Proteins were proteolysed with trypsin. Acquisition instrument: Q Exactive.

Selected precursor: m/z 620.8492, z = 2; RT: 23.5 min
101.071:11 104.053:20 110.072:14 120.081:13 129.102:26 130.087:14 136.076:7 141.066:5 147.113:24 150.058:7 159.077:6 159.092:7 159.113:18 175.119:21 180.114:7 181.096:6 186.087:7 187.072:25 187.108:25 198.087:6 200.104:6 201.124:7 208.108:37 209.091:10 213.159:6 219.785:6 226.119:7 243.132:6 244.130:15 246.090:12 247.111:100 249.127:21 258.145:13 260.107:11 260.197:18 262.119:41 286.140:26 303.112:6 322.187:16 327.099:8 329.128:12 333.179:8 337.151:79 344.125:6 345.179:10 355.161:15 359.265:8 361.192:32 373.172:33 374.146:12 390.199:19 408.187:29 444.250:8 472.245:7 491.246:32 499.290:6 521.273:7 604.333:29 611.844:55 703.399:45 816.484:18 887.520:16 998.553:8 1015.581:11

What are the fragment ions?
147.11: y1 | 333.18: y3 | 390.20: y4 | 491.25: y5 | 604.33: y6 | 703.40: y7 | 816.48: y8 | 887.52: y9 | 1015.58: y10 | 226.12: b2 | 129.10: y1-H2O | 130.09: y1-NH3 | 258.15: y2-H2O | 373.17: y4-NH3 | 998.55: y10-NH3 | 499.29: y10-H2O^2+ | 208.11: b2-H2O | 209.09: b2-NH3 | 337.15: b3-NH3 | 408.19: b4-NH3 | 521.27: b5-NH3 | 101.07: a1 | 611.84: precursor-H2O^2+ | 141.07: int TG-H2O | 159.08: int TG | 187.07: int GE | 200.10: int QA | 213.16: int IV

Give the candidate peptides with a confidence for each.
QPQAIVITGGEK, probability 99%

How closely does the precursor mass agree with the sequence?
The calculated value is m/z 620.8484, and the resulting error is +1.2 ppm.

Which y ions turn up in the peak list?
y1, y3, y4, y5, y6, y7, y8, y9 and y10.

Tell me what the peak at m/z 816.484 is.
Assignment for m/z 816.484: y8, i.e. the last 8 residues (IVITGGEK), charge 1+.